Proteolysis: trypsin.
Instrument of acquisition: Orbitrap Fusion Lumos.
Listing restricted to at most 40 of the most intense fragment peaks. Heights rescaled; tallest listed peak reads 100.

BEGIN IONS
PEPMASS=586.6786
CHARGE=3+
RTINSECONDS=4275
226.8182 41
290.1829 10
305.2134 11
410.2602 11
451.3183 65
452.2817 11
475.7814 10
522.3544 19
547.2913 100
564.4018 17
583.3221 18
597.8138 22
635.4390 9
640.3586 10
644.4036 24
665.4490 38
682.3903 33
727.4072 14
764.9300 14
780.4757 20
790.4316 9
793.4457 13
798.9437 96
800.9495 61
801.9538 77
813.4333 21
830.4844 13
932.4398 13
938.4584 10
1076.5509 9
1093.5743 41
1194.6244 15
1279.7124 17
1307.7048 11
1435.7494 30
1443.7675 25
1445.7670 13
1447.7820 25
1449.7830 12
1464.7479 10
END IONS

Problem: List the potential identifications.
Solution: [TMTpro]-RLSWMDTIK[TMTpro], 99%

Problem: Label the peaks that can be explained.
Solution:
  305.2134 intact tag
  451.3183 y1
  547.2913 b6++
  564.4018 y2
  597.8138 b7++
  640.3586 y8-H2O++
  644.4036 b3-NH3
  665.4490 y3
  780.4757 y4
  830.4844 b4-NH3
  1076.5509 b6-NH3
  1093.5743 b6
  1194.6244 b7
  1279.7124 a8
  1307.7048 b8

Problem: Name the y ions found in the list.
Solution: y1, y2, y3 and y4.

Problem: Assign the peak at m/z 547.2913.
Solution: At m/z 547.2913: b6++, corresponding to the first 6 residues (RLSWMD), charge 2+.

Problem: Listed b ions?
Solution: b6, b7 and b8.